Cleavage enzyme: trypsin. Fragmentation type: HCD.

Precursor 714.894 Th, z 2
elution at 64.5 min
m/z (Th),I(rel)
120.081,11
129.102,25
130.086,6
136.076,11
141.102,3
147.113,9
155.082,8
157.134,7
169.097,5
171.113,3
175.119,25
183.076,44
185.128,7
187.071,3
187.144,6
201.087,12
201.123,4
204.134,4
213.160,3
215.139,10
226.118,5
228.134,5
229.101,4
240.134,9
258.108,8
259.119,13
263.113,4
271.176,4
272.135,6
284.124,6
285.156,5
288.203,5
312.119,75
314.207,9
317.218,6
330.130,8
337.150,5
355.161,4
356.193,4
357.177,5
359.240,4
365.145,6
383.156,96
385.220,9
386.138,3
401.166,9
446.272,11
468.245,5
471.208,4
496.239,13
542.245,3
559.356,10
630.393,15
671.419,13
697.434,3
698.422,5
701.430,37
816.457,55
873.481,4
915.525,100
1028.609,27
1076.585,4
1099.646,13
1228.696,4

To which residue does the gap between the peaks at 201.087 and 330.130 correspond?
gap=129.043; residue=glutamate (E); residue mass=129.043

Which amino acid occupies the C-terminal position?
The residue is arginine (R).

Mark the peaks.
175.119 y1 +R; 288.203 y2 +L; 359.240 y3 +A; 446.272 y4 +S; 559.356 y5 +L; 630.393 y6 +A; 701.430 y7 +A; 816.457 y8 +D; 915.525 y9 +V; 1028.609 y10 +I; 1099.646 y11 +A; 1228.696 y12 +E; 201.087 b2 +(ac)-TG; 330.130 b3 +E; 401.166 b4 +A; 271.176 y2-NH3; 183.076 b2-H2O; 312.119 b3-H2O; 383.156 b4-H2O; 496.239 b5-H2O; 157.134 AI-CO internal; 185.128 AI internal; 187.071 GE internal; 201.123 LS internal; 213.160 IV internal; 258.108 GEA internal; 357.177 VDAA internal

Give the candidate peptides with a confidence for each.
(ac)-TGEAIVDAALSALR
Match confidence: very high, 99%
Lower-ranked matches: none

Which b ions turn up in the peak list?
b2, b3 and b4.

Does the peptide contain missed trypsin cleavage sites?
Count: 0.

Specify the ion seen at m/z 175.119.
Peak m/z 175.119 -> y1: the last residue (R), charge 1+.

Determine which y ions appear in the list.
y1, y2, y3, y4, y5, y6, y7, y8, y9, y10, y11 and y12.